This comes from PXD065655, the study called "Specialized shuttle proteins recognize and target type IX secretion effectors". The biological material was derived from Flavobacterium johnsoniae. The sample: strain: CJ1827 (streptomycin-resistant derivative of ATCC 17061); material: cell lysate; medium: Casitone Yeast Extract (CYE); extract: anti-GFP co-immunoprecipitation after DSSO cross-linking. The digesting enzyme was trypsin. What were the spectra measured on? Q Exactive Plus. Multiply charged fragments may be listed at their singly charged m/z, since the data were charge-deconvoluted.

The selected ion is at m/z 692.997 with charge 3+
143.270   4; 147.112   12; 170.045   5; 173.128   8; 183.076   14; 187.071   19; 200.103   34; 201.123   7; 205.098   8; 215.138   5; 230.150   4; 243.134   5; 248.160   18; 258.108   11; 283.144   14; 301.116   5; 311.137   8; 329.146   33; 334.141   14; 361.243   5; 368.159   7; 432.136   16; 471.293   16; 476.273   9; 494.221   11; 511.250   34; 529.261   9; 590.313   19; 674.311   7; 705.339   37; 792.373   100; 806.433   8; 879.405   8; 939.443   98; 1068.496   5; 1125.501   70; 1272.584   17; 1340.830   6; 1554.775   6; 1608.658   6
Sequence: AQEISIYFGEFSDNDITK
Match confidence: 99%
Mods: none
Elemental formula: C93H137N21O33
Calculated monoisotopic mass: 2075.9688 Da
Bond coverage: 14 of 17
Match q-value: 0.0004
Organism: Flavobacterium johnsoniae
Neutral mass: 2075.969 Da
Order not shown by the fragments: A1-Q2, I4-S5, I6-Y7
Ion assignments:
y1: 147.112
internal IS-28: 173.128
b2-17: 183.076
internal GE: 187.071
b2: 200.103
internal IS: 201.123
internal FG: 205.098
internal IT: 215.138
y2-18: 230.150
internal EI: 243.134
y2: 248.160
internal QE: 258.108
b3-18: 311.137
b3: 329.146
internal FGE: 334.141
y3: 361.243
internal YFG: 368.159
internal SDND: 432.136
y4: 476.273
b5-18: 511.250
b5: 529.261
y5: 590.313
y6: 705.339
y7: 792.373
y8: 939.443
y9: 1068.496
y10: 1125.501
y11: 1272.584